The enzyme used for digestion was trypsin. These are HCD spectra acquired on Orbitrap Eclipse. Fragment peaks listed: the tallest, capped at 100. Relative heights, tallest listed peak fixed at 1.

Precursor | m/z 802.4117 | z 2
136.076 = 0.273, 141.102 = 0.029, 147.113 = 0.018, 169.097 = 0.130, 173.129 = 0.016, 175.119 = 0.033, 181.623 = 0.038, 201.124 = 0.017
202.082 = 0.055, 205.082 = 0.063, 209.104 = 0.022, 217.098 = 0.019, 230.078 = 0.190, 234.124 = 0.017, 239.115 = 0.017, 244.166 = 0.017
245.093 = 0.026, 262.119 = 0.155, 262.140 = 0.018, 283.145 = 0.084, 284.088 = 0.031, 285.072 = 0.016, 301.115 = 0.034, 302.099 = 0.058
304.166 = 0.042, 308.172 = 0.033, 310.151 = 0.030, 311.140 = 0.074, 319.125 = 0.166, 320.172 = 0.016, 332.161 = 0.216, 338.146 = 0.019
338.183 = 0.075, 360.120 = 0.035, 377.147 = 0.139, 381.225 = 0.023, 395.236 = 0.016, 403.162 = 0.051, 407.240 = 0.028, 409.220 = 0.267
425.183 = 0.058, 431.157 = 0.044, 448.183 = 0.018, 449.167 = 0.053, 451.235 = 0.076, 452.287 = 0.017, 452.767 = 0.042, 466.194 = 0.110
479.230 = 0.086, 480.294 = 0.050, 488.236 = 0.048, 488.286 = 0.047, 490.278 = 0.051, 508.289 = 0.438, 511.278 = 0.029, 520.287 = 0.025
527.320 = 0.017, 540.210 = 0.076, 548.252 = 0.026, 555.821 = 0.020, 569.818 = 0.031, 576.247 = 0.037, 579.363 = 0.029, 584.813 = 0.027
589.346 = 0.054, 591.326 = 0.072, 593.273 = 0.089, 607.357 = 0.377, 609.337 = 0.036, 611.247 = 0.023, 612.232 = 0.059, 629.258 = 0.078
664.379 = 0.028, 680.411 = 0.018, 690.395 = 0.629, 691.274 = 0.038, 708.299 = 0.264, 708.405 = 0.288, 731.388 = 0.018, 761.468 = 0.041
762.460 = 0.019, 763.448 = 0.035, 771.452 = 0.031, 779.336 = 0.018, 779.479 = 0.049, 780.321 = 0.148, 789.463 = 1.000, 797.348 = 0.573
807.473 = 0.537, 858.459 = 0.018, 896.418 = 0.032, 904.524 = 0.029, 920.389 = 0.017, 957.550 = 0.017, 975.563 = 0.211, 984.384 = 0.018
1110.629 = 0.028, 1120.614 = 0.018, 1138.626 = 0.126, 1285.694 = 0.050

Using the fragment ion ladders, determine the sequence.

The precursor appears at m/z 802.4117 with charge 2+; its neutral mass is 1602.809 Da.

With water plus a proton (19.018) as the starting point, the y ladder from the C-terminus reads:
y(n) 205.082: +186.064 = a gap that could be W, or A + D, or E + G
y(n) 319.125: +114.043 = N
y(n) 466.194: +147.069 = F
y(n) 629.258: +163.064 = Y
y(n) 797.348: +168.090 = a gap that could be A + P
y(n) 896.418: +99.070 = V
Gap from the last y ion to MH+: 707.40 = residues not identified by this step

The b ions, taken from the N-terminus, build up from a proton (1.007):
b2 201.124: +200.117 = a gap that could be L/I + S, or T + V
b3 338.183: +137.059 = H
b4 409.220: +71.037 = A
b5 508.289: +99.069 = V
b6 607.357: +99.068 = V
b7 708.405: +101.048 = T
b8 807.473: +99.068 = V
b9 904.524: +97.051 = P
b10 975.563: +71.039 = A
b11 1138.626: +163.063 = Y
b12 1285.694: +147.068 = F
Between the last b ion and the whole peptide (MH+ - H2O): 300.11 = a gap that could be H + Y, or N + W

That gives {200.117}HAVVTVPAYFN{186.064}; these steps do not settle the rest.

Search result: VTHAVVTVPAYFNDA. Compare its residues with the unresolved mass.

200.117: VT, 200.116 by calculation
186.064: DA, 186.064 by calculation
The peptide's calculated mass is 1602.804 Da.

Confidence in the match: firm, 99%
Matched peaks: 789.463 = b8-H2O, 690.395 = b7-H2O, 797.348 = y7, 807.473 = b8, 508.289 = b5, 607.357 = b6, 708.405 = b7, 136.076 = imm. Y, 409.220 = b4, 708.299 = int PAYFND, 332.161 = int PAY, 975.563 = b10, 230.078 = int ND, 319.125 = y3, 262.119 = int FN, 780.321 = y7-NH3, 377.147 = int FND, 169.097 = int PA, 1138.626 = b11, 466.194 = y4, 593.273 = int PAYFN, 479.230 = int PAYF, 283.145 = int YF-CO, 629.258 = y5, 540.210 = int YFND, 338.183 = b3, 311.140 = int YF, 205.082 = y2, 612.232 = y5-NH3, 302.099 = y3-NH3, 425.183 = int YFN, 202.082 = int ND-CO, 589.346 = b6-H2O, 449.167 = y4-NH3, 490.278 = b5-H2O, 1285.694 = b12, 480.294 = a5, 779.479 = a8, 488.286 = b10++, 452.767 = b9++, 301.115 = y3-H2O, 308.172 = int HAV, 896.418 = y8, 569.818 = b11++, 310.151 = int THA, 904.524 = b9, 579.363 = a6, 141.102 = int PA-CO, 407.240 = int HAVV, 1110.629 = a11, 611.247 = y5-H2O, 381.225 = a4, 209.104 = int HA, 779.336 = y7-H2O, 448.183 = y4-H2O, 680.411 = a7, 1120.614 = b11-H2O, 957.550 = b10-H2O, 201.124 = b2, 239.115 = int TH, 234.124 = int FN-CO, 320.172 = b3-H2O, 395.236 = b8-H2O++, 173.129 = a2